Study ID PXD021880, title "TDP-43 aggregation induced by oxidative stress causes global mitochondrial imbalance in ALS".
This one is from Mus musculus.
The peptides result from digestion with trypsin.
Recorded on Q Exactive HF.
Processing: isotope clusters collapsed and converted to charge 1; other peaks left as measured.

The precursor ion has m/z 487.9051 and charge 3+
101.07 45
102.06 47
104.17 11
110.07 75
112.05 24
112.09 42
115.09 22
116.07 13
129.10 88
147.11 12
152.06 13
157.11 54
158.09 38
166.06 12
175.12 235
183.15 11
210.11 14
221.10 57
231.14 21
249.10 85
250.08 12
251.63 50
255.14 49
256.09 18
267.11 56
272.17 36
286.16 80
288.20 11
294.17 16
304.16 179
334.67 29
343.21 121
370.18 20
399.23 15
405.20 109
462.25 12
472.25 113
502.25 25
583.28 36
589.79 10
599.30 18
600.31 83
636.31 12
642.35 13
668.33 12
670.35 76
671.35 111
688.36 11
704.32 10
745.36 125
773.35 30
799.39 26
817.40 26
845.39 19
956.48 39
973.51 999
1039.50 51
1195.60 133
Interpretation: EHRPPC[Propionamide]AQEAPR
ID confidence: likely, 75%
Could also be: something else - long shot, 25%
Peaks accounted for:
175.12 → y_1+
1195.60 → y_10+
343.21 → y_3+
472.25 → y_4+
671.35 → y_6+
405.20 → b_3-H2O+
249.10 → b_2-H2O+
600.31 → y_5+
110.07 → Imm-H
267.11 → b_2+
157.11 → y_1-H2O+
1039.50 → y_9+
251.63 → b_4-H2O++
255.14 → y_2-NH3+
102.06 → a_1+
101.07 → Imm-Q
112.09 → Imm-R-NH3
158.09 → y_1-NH3+
583.28 → y_5-NH3+
272.17 → y_2+
773.35 → b_6-H2O+
502.25 → b_4-H2O+
845.39 → y_7+
599.30 → b_5-H2O+
294.17 → internal HR
589.79 → y_10-NH3++